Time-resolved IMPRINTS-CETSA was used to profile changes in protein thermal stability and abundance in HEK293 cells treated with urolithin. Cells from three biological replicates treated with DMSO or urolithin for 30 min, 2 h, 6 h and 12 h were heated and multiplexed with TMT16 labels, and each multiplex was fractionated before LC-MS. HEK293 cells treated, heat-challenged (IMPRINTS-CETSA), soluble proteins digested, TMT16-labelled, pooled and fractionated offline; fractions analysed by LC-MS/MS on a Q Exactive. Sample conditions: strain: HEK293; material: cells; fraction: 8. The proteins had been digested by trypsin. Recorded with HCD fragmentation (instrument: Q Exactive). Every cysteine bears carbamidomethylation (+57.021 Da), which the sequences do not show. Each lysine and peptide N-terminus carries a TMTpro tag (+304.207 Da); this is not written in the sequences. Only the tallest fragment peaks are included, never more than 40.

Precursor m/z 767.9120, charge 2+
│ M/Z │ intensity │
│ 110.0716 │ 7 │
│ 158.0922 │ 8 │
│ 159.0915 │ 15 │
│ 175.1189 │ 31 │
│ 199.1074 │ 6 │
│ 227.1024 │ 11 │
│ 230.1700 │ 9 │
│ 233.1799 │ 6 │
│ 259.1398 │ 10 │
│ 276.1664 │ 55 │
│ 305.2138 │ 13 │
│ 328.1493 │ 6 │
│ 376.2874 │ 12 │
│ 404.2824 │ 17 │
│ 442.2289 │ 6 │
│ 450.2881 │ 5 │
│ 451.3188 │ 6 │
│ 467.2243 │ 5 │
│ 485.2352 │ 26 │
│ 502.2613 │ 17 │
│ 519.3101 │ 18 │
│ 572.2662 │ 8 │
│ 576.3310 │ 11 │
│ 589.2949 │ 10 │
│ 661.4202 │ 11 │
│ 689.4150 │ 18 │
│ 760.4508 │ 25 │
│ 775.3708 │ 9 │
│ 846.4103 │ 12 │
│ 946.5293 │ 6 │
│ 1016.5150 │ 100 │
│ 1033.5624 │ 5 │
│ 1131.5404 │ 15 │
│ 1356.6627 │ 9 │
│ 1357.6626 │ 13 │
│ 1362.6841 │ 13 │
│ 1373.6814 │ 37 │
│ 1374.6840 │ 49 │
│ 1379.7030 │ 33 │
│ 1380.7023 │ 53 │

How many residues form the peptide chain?
11 residues.

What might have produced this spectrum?
#1 VDGIAWSPETR - very strong

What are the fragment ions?
| m/z | ion |
|---|---|
| 158.0922 | y1-NH3 |
| 159.0915 | immonium W |
| 175.1189 | y1 |
| 199.1074 | PE-CO internal |
| 227.1024 | PE internal |
| 259.1398 | y2-NH3 |
| 276.1664 | y2 |
| 305.2138 | whole tag |
| 328.1493 | PET internal |
| 376.2874 | a1 |
| 404.2824 | b1 |
| 485.2352 | y4-NH3 |
| 502.2613 | y4 |
| 519.3101 | b2 |
| 572.2662 | y5-NH3 |
| 576.3310 | b3 |
| 589.2949 | y5 |
| 661.4202 | a4 |
| 689.4150 | b4 |
| 760.4508 | b5 |
| 775.3708 | y6 |
| 846.4103 | y7 |
| 946.5293 | b6 |
| 1016.5150 | y9 |
| 1033.5624 | b7 |
| 1131.5404 | y10 |